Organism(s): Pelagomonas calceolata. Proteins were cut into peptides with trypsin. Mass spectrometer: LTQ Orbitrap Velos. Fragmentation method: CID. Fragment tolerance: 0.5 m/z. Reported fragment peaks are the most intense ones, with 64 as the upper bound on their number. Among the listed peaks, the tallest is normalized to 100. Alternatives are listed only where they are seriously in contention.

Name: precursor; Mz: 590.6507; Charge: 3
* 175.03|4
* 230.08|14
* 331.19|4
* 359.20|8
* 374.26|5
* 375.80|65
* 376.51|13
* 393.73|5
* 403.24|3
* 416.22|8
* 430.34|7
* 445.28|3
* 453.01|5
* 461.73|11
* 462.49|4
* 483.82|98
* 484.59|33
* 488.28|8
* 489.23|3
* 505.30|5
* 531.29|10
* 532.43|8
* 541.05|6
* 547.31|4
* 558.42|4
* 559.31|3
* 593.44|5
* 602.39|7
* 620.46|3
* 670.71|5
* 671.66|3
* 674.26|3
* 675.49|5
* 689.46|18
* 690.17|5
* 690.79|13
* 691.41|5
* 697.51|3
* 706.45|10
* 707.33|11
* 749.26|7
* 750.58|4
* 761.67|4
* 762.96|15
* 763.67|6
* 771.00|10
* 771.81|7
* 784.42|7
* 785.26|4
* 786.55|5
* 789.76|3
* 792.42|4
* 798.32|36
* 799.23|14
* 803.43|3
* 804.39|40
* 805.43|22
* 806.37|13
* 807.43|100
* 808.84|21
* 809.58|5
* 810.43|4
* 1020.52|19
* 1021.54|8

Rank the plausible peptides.
(+229.16)-EATASDTDK(+229.16)FAR
How sure: 99%

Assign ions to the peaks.
y1	175.03
y4	750.58
y4^2+	375.80
y6^2+	483.82
y9^2+	620.46
y11^2+	706.45
b1	359.20
b2	430.34
b3	531.29
b4	602.39
b6	804.39
b8	1020.52
b10^2+	762.96
b11^2+	798.32
b6-H2O^2+	393.73
a1	331.19
b5 or b9^2+	689.46
b6 isotope	805.43
b8 isotope	1021.54